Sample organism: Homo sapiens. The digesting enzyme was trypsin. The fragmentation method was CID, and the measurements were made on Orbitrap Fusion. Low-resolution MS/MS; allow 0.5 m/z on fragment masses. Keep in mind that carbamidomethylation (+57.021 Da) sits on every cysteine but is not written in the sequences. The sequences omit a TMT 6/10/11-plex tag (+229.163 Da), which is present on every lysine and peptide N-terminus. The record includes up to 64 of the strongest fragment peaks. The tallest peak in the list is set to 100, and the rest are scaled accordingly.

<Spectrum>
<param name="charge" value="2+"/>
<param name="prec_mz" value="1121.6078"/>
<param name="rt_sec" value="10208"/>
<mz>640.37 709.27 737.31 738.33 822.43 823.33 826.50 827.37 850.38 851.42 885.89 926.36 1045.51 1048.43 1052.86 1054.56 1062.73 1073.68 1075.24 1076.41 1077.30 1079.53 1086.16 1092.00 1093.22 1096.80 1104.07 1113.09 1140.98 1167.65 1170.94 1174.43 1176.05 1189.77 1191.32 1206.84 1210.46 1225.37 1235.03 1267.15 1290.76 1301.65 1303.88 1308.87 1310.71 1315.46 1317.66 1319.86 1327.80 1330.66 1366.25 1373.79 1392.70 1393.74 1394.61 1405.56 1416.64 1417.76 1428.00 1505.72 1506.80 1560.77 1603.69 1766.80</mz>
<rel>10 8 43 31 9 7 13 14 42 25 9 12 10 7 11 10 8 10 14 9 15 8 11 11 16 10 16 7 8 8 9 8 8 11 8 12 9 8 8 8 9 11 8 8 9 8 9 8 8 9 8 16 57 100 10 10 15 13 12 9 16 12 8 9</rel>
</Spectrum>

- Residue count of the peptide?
  The peptide is 15 residues long.

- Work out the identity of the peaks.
  640.37 y3
826.50 y4
1392.70 y9
1505.72 y10
737.31 b5
850.38 b6
1317.66 b10
1416.64 b11
709.27 a5
822.43 a6
1048.43 a8
851.42 b6 iso1
1417.76 b11 iso1

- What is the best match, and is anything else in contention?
  GSFSEIPELQVWYTK (99%)

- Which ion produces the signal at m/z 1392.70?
  The annotation at m/z 1392.70 is y9, which stands for the last 9 residues (PELQVWYTK), charge 1+.

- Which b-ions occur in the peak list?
  b5, b6, b10 and b11.